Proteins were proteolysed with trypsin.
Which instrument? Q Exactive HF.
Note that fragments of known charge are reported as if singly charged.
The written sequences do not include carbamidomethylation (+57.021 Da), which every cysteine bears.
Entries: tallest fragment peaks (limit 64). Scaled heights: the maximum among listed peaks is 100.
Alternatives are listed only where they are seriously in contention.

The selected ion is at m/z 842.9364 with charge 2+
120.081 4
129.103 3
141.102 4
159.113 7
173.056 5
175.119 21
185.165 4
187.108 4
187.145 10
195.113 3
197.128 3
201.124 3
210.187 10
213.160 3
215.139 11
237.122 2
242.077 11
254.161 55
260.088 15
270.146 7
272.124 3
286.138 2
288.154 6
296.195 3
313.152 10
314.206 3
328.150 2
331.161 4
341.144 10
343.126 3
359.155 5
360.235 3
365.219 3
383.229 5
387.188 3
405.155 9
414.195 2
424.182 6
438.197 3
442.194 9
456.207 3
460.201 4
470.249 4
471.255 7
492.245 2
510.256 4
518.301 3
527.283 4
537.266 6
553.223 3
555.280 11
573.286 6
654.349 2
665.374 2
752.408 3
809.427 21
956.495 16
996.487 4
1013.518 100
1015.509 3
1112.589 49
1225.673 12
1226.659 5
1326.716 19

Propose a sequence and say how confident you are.
GDSVTLVGFGSFSAGKR
Probability: 99%

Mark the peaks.
120.081	Imm-F
159.113	internal SV-CO
173.056	b2
175.119	y1
185.165	internal LV-CO
187.108	internal SV
187.145	internal TL-CO
197.128	internal TL-H2O
201.124	internal VT
213.160	internal LV
215.139	internal TL
242.077	b3-H2O
260.088	b3
270.146	internal SVT-H2O
288.154	internal SVT
296.195	internal VTL-H2O
314.206	internal VTL
331.161	a4
341.144	b4-H2O
359.155	b4
360.235	y3
442.194	b5-H2O
460.201	b5
518.301	y5
555.280	b6-H2O
573.286	b6
654.349	b7-H2O
665.374	y6
752.408	y7
809.427	y8
956.495	y9
996.487	y10-NH3
1013.518	y10
1112.589	y11
1225.673	y12
1326.716	y13

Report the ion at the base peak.
The peak at m/z 1013.518 is the ion y10, which here means the last 10 residues (GFGSFSAGKR), charge 1+.

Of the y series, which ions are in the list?
y1, y3, y5, y6, y7, y8, y9, y10, y11, y12 and y13.

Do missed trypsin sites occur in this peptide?
The enzyme failed to cut after K16, giving a count of 1.

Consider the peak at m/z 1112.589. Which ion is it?
That's y11 at m/z 1112.589, in other words the last 11 residues (VGFGSFSAGKR), charge 1+.